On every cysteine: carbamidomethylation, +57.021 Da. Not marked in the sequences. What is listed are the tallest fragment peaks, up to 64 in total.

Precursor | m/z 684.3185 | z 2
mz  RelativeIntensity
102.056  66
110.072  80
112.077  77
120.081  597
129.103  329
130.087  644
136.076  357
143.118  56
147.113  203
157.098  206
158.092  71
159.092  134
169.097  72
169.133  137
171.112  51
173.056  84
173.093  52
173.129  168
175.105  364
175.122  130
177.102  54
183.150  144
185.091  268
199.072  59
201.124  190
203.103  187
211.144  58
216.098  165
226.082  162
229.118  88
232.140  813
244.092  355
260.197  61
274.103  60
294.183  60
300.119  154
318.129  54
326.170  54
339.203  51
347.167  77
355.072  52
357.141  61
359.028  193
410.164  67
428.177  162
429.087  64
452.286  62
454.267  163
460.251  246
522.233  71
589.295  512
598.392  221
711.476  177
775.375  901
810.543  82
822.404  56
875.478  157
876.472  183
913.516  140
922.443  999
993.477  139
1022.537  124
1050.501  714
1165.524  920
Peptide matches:
  TTDGAFWELDGR (0.90)
Monoisotopic mass: 1366.6153 Da
Intensity explained: 62%
Backbone bonds with an ion: 10 of 11
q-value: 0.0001
Observed mass: 1366.622 Da
Residues the ladder does not order: none
Marked peaks: 102.056 (E immonium), 120.081 (F immonium), 158.092 (y1-NH3), 159.092 (W immonium), 173.056 (int(DG)), 175.105 (a2), 175.122 (y1), 185.091 (b2-H2O), 201.124 (int(LD-CO)), 203.103 (b2), 229.118 (int(LD)), 232.140 (y2), 244.092 (int(DGA)), 274.103 (int(TDG)), 300.119 (b3-H2O), 318.129 (b3), 347.167 (y3), 357.141 (b4-H2O), 428.177 (b5-H2O), 460.251 (y4), 589.295 (y5), 775.375 (y6), 922.443 (y7), 993.477 (y8), 1050.501 (y9), 1165.524 (y10)

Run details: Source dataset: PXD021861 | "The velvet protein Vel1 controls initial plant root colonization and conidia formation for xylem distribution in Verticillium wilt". Sample from Verticillium dahliae JR2. The sample: strain: JR2; material: mycelium; medium: potato dextrose medium; time: 72 h growth; extract: GFP-Trap affinity pull-down. Digestion of the proteins employed trypsin. MS used: Q Exactive HF. Processing: isotope clusters collapsed and converted to charge 1; other peaks left as measured.